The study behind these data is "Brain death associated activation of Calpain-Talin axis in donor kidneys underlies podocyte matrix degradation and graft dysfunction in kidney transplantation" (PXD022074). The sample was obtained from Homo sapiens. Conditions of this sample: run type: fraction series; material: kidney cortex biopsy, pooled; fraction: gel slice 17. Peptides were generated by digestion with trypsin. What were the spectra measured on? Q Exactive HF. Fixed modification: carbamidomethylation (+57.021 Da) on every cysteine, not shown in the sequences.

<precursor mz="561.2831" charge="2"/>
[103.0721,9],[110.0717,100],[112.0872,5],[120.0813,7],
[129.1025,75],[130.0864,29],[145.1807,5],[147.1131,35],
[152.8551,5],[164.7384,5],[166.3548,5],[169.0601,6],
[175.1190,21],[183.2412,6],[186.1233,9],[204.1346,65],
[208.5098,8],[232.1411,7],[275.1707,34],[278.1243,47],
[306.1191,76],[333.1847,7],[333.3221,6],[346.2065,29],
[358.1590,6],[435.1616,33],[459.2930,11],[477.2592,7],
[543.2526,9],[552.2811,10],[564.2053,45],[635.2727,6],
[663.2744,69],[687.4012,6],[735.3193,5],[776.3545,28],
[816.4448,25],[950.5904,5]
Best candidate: AN[Ammonia-loss]HEEVLAAGK
Certainty: medium, 75%
Neutral mass: 1120.552 Da
Interpreted peaks:
| m/z | ion |
|---|---|
| 110.0717 | imm H |
| 129.1025 | y1-H2O |
| 130.0864 | y1-NH3 |
| 147.1131 | y1 |
| 169.0601 | b2 |
| 186.1233 | y2-H2O |
| 204.1346 | y2 |
| 275.1707 | y3 |
| 278.1243 | a3 |
| 306.1191 | b3 |
| 346.2065 | y4 |
| 358.1590 | internal EEV |
| 435.1616 | b4 |
| 459.2930 | y5 |
| 477.2592 | y9 2+ |
| 552.2811 | precursor-H2O 2+ |
| 564.2053 | b5 |
| 635.2727 | a6 |
| 663.2744 | b6 |
| 687.4012 | y7 |
| 776.3545 | b7 |
| 816.4448 | y8 |